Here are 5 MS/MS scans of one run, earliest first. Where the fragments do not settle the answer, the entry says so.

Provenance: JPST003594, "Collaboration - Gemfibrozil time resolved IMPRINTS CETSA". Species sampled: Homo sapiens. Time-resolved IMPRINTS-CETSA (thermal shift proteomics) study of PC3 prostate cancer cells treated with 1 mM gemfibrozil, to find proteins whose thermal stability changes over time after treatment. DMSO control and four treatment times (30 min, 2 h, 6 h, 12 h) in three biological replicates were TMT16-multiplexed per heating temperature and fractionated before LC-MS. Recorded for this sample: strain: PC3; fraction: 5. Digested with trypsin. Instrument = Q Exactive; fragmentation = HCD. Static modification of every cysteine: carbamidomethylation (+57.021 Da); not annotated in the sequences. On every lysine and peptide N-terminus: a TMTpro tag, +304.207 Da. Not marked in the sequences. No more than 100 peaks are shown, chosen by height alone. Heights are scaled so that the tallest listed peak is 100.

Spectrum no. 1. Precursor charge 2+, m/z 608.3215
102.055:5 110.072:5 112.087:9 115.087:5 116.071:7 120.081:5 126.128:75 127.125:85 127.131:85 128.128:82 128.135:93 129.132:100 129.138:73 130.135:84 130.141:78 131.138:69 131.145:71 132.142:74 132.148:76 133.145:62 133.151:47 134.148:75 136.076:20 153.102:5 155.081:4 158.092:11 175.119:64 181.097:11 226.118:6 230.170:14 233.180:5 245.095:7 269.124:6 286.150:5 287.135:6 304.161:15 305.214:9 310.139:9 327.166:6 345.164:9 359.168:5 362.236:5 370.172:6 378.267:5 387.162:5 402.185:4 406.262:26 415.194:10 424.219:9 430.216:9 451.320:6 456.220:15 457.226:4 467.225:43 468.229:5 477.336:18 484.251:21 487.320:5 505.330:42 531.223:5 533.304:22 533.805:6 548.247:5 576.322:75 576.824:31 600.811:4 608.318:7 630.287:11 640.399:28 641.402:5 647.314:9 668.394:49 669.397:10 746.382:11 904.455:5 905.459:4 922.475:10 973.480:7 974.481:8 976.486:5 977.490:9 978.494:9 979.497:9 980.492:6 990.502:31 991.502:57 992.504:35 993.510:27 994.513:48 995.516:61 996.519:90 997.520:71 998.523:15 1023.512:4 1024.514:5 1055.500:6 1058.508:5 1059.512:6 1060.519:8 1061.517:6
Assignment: TVYPM(+15.99)ER
Estimated confidence: 45%
Other candidates: none close
Peak annotations: {"102.055": "imm. E", "112.087": "imm. R-NH3", "126.128": "reporter", "127.125": "reporter", "127.131": "reporter", "128.128": "reporter", "128.135": "reporter", "129.132": "reporter", "129.138": "reporter", "130.135": "reporter", "130.141": "reporter", "131.138": "reporter", "131.145": "reporter", "132.142": "reporter", "132.148": "reporter", "133.145": "reporter", "133.151": "reporter", "134.148": "reporter", "136.076": "imm. Y", "158.092": "y1-NH3", "175.119": "y1", "286.150": "y2-H2O", "287.135": "y2-NH3", "304.161": "y2", "305.214": "tag ion", "378.267": "a1", "406.262": "b1", "477.336": "a2", "484.251": "y4-CH4SO", "487.320": "b2-H2O", "505.330": "b2", "531.223": "y4-NH3", "548.247": "y4", "576.322": "parent-CH4SO++", "576.824": "parent-CH4SO++ isotope", "608.318": "parent++", "640.399": "a3", "641.402": "a3 isotope", "647.314": "y5-CH4SO", "668.394": "b3", "669.397": "b3 isotope", "746.382": "y6-CH4SO", "1023.512": "b6-H2O", "1024.514": "b6-H2O isotope"}

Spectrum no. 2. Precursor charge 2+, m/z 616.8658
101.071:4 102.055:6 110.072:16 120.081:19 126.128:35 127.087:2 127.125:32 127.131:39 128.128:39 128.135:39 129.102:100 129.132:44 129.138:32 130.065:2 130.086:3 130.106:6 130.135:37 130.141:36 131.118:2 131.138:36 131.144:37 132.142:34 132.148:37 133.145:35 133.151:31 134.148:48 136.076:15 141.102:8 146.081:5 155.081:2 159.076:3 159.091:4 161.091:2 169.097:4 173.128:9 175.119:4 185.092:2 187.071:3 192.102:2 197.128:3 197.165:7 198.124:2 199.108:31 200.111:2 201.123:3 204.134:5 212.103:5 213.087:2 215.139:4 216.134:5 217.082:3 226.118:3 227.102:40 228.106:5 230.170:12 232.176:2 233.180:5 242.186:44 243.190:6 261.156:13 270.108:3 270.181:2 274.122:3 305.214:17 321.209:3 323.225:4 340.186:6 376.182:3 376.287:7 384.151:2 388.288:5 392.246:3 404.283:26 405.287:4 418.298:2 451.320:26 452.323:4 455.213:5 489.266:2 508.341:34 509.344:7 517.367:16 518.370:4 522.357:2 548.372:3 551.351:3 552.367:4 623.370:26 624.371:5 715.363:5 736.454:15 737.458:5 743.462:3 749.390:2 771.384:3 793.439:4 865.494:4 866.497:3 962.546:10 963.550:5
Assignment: unidentified

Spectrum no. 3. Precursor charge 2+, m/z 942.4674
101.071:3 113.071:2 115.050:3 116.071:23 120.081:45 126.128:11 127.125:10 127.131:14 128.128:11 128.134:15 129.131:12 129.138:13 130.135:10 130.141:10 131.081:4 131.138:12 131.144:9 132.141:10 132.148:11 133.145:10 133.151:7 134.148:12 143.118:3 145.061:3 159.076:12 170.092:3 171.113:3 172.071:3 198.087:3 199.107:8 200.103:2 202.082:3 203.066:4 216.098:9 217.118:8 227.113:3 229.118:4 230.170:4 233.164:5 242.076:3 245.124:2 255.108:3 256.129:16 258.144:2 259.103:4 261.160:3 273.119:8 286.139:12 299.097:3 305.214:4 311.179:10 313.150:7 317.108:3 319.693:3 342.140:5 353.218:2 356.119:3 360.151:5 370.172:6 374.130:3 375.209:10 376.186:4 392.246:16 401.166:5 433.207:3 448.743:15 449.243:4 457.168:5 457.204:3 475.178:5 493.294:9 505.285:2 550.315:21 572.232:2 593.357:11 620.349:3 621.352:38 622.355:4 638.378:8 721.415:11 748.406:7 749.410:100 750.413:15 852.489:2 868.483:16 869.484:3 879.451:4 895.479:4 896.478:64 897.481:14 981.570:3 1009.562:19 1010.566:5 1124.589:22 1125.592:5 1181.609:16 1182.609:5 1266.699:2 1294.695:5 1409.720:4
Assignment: unknown

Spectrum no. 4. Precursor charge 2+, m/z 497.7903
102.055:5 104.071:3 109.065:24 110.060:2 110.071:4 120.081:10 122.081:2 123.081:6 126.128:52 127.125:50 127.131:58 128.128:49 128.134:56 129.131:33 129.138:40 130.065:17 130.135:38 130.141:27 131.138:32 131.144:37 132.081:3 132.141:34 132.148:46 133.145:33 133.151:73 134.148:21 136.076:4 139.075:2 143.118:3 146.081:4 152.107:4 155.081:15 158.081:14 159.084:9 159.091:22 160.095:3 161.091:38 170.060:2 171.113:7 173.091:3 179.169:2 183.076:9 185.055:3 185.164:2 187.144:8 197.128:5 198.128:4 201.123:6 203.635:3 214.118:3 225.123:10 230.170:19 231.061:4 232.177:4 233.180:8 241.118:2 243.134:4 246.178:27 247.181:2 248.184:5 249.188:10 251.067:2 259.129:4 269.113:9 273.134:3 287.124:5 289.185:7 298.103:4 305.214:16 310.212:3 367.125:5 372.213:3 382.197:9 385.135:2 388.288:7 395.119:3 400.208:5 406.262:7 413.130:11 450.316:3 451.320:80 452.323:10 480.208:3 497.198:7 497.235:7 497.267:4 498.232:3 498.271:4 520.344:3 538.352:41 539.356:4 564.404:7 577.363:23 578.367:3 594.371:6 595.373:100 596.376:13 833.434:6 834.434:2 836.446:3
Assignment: unidentified

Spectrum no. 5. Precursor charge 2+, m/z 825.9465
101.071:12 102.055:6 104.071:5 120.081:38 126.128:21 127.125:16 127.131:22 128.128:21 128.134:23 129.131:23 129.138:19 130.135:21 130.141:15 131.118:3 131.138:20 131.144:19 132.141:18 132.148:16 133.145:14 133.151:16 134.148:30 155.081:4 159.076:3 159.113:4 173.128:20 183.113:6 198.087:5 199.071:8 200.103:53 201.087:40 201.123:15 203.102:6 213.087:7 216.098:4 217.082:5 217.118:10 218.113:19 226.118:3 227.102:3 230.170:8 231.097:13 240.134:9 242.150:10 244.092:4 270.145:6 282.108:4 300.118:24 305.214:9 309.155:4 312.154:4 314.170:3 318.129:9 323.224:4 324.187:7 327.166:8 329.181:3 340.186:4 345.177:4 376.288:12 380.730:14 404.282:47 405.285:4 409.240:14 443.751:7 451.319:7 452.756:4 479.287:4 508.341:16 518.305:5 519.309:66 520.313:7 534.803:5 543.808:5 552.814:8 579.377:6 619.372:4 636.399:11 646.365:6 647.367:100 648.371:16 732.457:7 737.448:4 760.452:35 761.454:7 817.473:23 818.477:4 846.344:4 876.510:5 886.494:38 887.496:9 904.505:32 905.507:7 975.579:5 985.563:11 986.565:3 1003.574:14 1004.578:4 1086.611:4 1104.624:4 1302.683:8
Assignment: no peptide assigned